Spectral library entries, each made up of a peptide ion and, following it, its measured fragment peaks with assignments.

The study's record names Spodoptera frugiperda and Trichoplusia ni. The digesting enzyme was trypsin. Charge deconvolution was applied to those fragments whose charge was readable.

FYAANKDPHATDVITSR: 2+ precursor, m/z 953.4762
120.081(133)(imm. F)  129.102(168)  136.077(121)(imm. Y)  147.392(262)  147.416(532)  147.430(107)
175.119(126)(y1)  175.980(138)  226.118(201)  274.635(109)  283.110(110)  283.143(872)(a2)
311.141(815)(b2)  363.201(263)(y3)  382.176(923)(b3)  451.196(147)  500.255(574)(y9++)  522.234(270)(int. PHATD)
575.355(848)(y5)  670.350(182)(y12++)  791.432(225)(y7)  792.372(271)(b7-H2O)  793.359(429)(b7-NH3)  798.911(220)
810.386(1259)(b7)  862.465(881)(y8)  895.804(139)  923.468(159)  999.531(200)(y9)  1052.557(165)
1070.482(161)  1078.574(179)(y10-H2O)  1079.552(275)(y10-NH3)  1096.578(10000)(y10)  1211.596(1935)(y11)  1453.754(160)(y13)
1454.729(455)  1596.812(211)  1888.932(718)  1905.947(3904)(precursor)
P(correct): 99%

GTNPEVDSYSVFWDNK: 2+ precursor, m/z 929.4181
129.102(1410)(y1-H2O)  141.065(1547)(b2-H2O)  155.081(608)  199.108(1588)(int. PE-CO)  212.103(1013)(int. NP)  217.083(1752)
227.103(5718)(int. PE)  255.110(1653)(b3-H2O)  261.156(3635)(y2)  273.119(1323)(b3)  324.121(530)  326.170(2426)(int. PEV)
341.145(1082)(int. NPE)  376.182(3904)(y3)  441.198(2455)(int. PEVD)  442.280(1050)  449.182(1054)(int. FWD)  482.191(1630)(b5-NH3)
499.214(475)(b5)  534.222(528)  562.263(6050)(y4)  581.256(513)(b6-NH3)  681.287(519)  709.330(7852)(y5)
808.405(1832)(y6)  895.431(4905)(y7)  898.898(486)  907.901(1133)  921.423(542)  923.569(4790)
924.573(7344)  988.448(497)  1051.637(768)  1058.496(2761)(y8)  1145.521(4382)(y9)  1260.559(10000)(y10)
1359.628(5859)(y11)  1361.621(966)  1489.674(1179)  1585.714(6372)(y13)
P(correct): 99%

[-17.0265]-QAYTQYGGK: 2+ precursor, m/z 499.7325
129.102(1625)(y1-H2O)  130.087(622)(y1-NH3)  136.065(423)  136.076(10000)(imm. Y)  141.066(362)  147.113(1453)(y1)
183.076(410)(b2)  185.093(5347)  204.133(388)(y2)  221.128(1145)  224.103(537)  230.114(500)(int. TQ)
231.113(1165)  237.125(1255)(int. YT-CO)  242.115(1384)  247.108(498)(int. YT-H2O)  249.159(1168)  259.107(1263)
261.157(3308)(y3)  265.118(437)(int. YT)  278.116(390)(int. YGG)  353.658(1541)  367.657(1278)  375.172(406)
399.167(1426)  417.191(612)  424.219(5571)(y4)  429.177(1132)(b4-H2O)  446.201(544)  447.190(497)(b4)
534.270(407)  535.253(2744)(y5-NH3)  552.280(2166)(y5)  597.245(406)  653.328(6509)(y6)  666.349(419)
720.388(557)  721.395(1091)  816.389(433)(y7)  884.452(1027)
P(correct): 99%

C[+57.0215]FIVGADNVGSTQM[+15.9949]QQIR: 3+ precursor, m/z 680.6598
169.061(743)  175.119(1833)(y1)  186.088(2095)  280.112(3821)(a2)  288.202(855)(y2)  308.106(4714)(b2)
416.261(911)(y3)  421.191(4670)(b3)  445.279(3601)  457.204(1237)  511.237(927)  520.260(1372)(b4)
544.322(1384)(y4)  558.363(1801)  610.294(1521)  627.359(1259)(y5-CH4SO)  659.410(2822)  691.357(2084)(y5)
755.418(1250)(y6-CH4SO)  763.346(1533)(b7)  788.455(3284)  819.412(2568)(y6)  838.407(4846)  856.462(1109)(y7-CH4SO)
877.385(2434)(b8)  909.478(821)  920.467(2437)(y7)  937.477(3599)  943.495(1365)(y8-CH4SO)  956.507(814)
971.474(849)  973.532(3213)  1000.520(5947)(y9-CH4SO)  1007.492(1215)(y8)  1028.492(958)  1046.512(886)(y9-H2O)
1047.504(1368)  1064.516(10000)(y9)  1102.571(832)  1123.532(903)
P(correct): 99%